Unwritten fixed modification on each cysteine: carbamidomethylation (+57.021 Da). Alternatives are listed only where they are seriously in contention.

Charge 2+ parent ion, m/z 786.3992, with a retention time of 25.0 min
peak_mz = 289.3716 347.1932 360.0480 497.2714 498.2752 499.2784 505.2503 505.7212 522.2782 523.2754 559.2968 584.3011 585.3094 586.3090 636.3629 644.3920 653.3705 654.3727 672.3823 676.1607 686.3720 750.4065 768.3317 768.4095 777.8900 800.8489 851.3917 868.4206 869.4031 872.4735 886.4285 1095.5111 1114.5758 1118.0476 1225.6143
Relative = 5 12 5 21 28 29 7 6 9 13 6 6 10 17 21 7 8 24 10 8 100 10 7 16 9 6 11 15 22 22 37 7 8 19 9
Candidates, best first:
- SQELNQSVPEIAEK	good, 90%
Modifications: none | Elemental formula: C66H110N18O26 | Monoisotopic mass: 1570.7839 Da | Intensity explained: 46% | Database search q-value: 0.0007 | Organism: Staphylococcus aureus
Peak assignments: 347.1932 y3, 686.3720 y6, 768.4095 y7-NH3, 777.8900 precursor-NH3^2, 868.4206 b8-H2O, 869.4031 b8-NH3, 872.4735 y8, 886.4285 b8, 1114.5758 y10, 1225.6143 b11

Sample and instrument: Source species: Staphylococcus aureus. Experimental condition: strain: USA300 JE2; material: cells; medium: tryptic soy agar with 100 mM MgCl2; time: 24 h growth; extract: streptavidin enrichment of probe-labelled proteins. The peptides come from proteins digested with trypsin. Mass spectrometer LTQ Orbitrap, fragmentation CID.